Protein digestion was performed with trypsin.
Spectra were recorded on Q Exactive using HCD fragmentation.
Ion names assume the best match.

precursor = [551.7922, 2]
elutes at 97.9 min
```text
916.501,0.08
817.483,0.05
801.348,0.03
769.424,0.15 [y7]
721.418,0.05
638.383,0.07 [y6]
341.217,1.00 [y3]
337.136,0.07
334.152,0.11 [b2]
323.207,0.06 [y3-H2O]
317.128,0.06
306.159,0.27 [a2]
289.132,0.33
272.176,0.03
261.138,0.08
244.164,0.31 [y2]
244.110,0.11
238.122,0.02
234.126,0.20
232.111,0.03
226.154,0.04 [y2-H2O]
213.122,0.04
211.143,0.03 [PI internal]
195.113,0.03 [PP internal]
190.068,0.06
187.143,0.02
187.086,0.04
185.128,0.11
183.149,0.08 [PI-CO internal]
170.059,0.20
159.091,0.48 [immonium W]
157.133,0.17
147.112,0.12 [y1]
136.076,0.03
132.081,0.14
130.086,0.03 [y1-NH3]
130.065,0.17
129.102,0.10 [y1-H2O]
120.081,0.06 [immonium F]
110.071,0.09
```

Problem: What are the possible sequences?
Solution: WFMSPIPPK (almost certain, 99%)

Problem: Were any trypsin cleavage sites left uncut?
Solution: Missed cleavages: none.